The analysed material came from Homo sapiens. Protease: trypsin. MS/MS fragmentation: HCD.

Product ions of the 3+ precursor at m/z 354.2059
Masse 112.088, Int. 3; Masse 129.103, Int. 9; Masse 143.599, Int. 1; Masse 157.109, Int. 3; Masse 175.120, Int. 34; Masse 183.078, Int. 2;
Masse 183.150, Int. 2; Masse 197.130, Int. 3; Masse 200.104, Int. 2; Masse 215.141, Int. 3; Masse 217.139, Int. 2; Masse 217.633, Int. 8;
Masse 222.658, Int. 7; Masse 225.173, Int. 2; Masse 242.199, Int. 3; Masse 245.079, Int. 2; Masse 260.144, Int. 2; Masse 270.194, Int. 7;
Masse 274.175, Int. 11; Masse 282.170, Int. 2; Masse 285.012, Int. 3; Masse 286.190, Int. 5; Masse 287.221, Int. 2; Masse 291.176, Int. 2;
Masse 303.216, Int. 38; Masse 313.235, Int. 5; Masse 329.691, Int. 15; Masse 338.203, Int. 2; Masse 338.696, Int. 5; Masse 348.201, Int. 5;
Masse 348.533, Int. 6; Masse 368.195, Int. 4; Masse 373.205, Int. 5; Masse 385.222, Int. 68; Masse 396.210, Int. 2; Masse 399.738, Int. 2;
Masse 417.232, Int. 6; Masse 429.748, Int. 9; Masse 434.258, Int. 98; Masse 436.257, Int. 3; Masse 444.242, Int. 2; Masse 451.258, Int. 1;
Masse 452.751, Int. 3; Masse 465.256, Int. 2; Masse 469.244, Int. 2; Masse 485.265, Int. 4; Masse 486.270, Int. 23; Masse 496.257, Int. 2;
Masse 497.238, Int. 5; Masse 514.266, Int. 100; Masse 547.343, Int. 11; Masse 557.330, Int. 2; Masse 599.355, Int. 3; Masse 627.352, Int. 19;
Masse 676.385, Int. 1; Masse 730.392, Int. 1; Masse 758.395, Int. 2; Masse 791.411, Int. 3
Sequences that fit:
- RIDEIMKR | 99%
Precursor error: +9.4 ppm
Share of listed intensity explained: 86%
Bond coverage: 7 of 7
Measured neutral mass: 1059.596 Da
Order not shown by the fragments: none
Labelled peaks: 112.088 (imm R-NH3); 143.599 (y2-NH3(2+)); 157.109 (y1-H2O); 175.120 (y1); 217.633 (y3(2+)); 242.199 (a2); 245.079 (int. DE); 260.144 (int. MK); 270.194 (b2); 274.175 (y4(2+)); 286.190 (y2-NH3); 303.216 (y2); 329.691 (y5-H2O(2+)); 338.696 (y5(2+)); 348.201 (precursor-H2O(3+)); 348.533 (precursor-NH3(3+)); 368.195 (b3-NH3); 385.222 (b3); 396.210 (y6(2+)); 417.232 (y3-NH3); 434.258 (y3); 444.242 (y7-NH3(2+)); 452.751 (y7(2+)); 486.270 (a4); 496.257 (b4-H2O); 497.238 (b4-NH3); 514.266 (b4); 547.343 (y4); 599.355 (a5); 627.352 (b5); 676.385 (y5); 758.395 (b6); 791.411 (y6)